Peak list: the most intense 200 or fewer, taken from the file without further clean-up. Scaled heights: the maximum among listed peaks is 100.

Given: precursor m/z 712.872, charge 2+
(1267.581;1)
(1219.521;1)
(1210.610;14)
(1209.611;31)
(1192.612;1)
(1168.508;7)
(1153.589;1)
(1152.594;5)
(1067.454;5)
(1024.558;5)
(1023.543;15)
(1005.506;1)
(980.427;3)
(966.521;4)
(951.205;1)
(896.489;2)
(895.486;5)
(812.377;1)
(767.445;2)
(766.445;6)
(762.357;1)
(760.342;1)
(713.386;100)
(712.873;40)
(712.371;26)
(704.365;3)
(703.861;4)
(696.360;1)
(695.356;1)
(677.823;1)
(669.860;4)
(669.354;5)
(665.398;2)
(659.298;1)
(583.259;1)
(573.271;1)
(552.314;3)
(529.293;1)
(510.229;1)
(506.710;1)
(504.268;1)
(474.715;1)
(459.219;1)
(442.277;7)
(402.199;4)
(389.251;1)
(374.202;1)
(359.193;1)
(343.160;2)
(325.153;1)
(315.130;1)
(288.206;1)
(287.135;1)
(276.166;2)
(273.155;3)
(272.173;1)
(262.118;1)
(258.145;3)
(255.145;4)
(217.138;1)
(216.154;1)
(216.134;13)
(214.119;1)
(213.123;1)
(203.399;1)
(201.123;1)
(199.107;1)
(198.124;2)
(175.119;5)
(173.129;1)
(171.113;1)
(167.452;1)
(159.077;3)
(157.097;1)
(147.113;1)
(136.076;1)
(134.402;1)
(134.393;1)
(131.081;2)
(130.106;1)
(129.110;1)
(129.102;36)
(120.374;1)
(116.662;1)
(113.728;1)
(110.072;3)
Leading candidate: SKGEGAETLYLTR [very high]
Formula: C61H101N17O22
Monoisotopic mass: 1423.7307 Da
Explained intensity: 44%
Protein: Pyruvate, phosphate dikinase (Pden_0541, A1AZF9)
Protein positions: 245-257
Matched peaks: 712.873 precursor^2; 1209.611 y11; 1023.543 y9; 1210.610 y11 M+1; 216.134 b2; 766.445 y6; 895.486 y7; 175.119 y1; 1152.594 y10; 669.354 y12^2; 703.861 precursor-H2O^2; 255.145 b3-H2O; 966.521 y8; 669.860 y12^2 M+1; 402.199 b4; 704.365 precursor-H2O^2 M+1; 552.314 y4; 273.155 b3; 665.398 y5; 198.124 b2-H2O; 896.489 y7 M+1; 767.445 y6 M+1; 276.166 y2; 1153.589 y10 M+1; 389.251 y3; 199.107 b2-NH3; 136.076 Y immonium; 659.298 b7; 459.219 b5; 217.138 b2 M+1; 760.342 b8; 374.202 a4; 315.130 int(GEGA)

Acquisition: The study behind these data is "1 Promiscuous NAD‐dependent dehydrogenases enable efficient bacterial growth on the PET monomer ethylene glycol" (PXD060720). Organism(s): Paracoccus denitrificans SD1. Sample conditions: material: cells. The digesting enzyme was trypsin. The measurements used Orbitrap Exploris 480 as the mass spectrometer and HCD for fragmentation.